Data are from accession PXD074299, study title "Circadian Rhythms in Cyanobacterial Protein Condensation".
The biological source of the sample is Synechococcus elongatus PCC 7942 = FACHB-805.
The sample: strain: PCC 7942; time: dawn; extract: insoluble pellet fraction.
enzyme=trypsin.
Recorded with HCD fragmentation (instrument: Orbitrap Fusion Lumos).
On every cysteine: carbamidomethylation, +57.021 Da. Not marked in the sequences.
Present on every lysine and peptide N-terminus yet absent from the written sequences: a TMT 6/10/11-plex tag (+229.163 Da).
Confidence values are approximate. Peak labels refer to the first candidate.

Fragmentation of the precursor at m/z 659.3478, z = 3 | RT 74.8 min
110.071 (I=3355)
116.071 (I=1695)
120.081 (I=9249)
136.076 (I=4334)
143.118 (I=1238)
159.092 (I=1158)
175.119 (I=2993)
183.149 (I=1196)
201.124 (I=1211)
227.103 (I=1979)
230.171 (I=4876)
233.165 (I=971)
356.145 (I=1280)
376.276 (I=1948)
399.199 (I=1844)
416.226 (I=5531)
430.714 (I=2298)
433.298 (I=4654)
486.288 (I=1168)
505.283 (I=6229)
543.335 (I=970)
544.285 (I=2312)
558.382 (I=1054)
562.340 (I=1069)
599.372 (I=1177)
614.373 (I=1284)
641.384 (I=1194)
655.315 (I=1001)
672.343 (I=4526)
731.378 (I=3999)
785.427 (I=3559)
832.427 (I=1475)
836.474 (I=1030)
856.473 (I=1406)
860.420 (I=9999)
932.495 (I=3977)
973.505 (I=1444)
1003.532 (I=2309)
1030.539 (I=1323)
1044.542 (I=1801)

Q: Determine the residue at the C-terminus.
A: Arginine, written R.

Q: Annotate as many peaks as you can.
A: 175.119 [y1 +R]; 416.226 [y4 +PGS]; 544.285 [y5 +Q]; 672.343 [y6 +Q]; 785.427 [y7 +L]; 932.495 [y8 +F]; 1003.532 [y9 +A]; 505.283 [b3 +SST]; 731.378 [b5 +PE]; 860.420 [b6 +E]; 973.505 [b7 +L]; 1044.542 [b8 +A]; 399.199 [y4-NH3]; 655.315 [y6-NH3]; 832.427 [a6]; 227.103 [internal-PE]; 356.145 [internal-PEE]; 120.081 [imm F]; 230.171 [tag ion]

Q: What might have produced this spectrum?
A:
1. SSTPEELAFLQQPGSR: confident

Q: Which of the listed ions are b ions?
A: b3, b5, b6, b7 and b8.

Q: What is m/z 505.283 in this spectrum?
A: The peak at m/z 505.283 is b3: the first 3 residues (SST), charge 1+.

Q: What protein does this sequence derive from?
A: DUF924 domain-containing protein (Synpcc7942_0462, Q31R25), residues 179 to 194; number of other genes with the same peptide: 1.

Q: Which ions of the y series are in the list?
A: y1, y4, y5, y6, y7, y8 and y9.